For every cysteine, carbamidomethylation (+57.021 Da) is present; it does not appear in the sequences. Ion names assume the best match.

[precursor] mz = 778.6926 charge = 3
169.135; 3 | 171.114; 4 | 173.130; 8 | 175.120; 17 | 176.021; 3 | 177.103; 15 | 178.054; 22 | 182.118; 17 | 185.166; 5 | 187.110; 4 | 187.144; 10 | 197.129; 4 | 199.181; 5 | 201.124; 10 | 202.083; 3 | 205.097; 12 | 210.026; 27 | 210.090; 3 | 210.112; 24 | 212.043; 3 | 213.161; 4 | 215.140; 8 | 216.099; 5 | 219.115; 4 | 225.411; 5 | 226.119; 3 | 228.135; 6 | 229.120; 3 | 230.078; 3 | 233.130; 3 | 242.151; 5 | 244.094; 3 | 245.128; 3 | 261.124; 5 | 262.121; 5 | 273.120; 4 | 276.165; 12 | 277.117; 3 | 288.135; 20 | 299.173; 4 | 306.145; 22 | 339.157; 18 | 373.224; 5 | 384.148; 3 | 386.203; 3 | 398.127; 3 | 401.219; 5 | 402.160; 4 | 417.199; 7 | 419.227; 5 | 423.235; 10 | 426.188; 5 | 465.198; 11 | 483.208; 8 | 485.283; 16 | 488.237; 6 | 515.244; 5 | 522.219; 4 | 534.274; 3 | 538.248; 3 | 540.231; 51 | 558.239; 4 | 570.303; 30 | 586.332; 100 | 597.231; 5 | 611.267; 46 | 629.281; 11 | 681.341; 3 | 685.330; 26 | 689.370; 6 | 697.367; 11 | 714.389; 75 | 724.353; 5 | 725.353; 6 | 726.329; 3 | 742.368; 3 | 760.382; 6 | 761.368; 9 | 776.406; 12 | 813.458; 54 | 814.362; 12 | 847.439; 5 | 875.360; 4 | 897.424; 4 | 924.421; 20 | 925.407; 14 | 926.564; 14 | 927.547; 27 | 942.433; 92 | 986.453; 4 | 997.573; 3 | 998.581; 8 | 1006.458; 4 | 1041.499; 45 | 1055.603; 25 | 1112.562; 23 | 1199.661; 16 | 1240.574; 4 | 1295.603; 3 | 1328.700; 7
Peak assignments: 175.120 y1 +R, 276.165 y2 +T, 423.235 y3 +F, 570.303 y4 +F, 685.330 y5 +D, 942.433 y7 +QE, 1041.499 y8 +V, 205.097 b2 +GF, 306.145 b3 +T, 419.227 b4 +I, 924.421 y7-H2O, 925.407 y7-NH3, 726.329 y12-H2O 2+, 1006.458 y18-NH3 2+, 288.135 b3-H2O, 401.219 b4-H2O, 177.103 a2, 273.120 int SQG, 299.173 int QAV
Possible identities:
1. GFTISSSQGNDQAVQEDFFTR (prob. 99%)
PTMs: none
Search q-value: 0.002
From protein: Eukaryotic translation initiation factor 3 subunit C (NIP1, P32497)
Residues: 237-257
Taxon: Saccharomyces cerevisiae

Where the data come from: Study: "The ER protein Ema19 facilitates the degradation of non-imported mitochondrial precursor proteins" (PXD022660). The study's record names Chlamydomonas reinhardtii and Saccharomyces cerevisiae. The sample was digested using trypsin. Data were collected on Q Exactive HF. Fragment m/z values are singly charged equivalents where a charge could be assigned, and as recorded otherwise.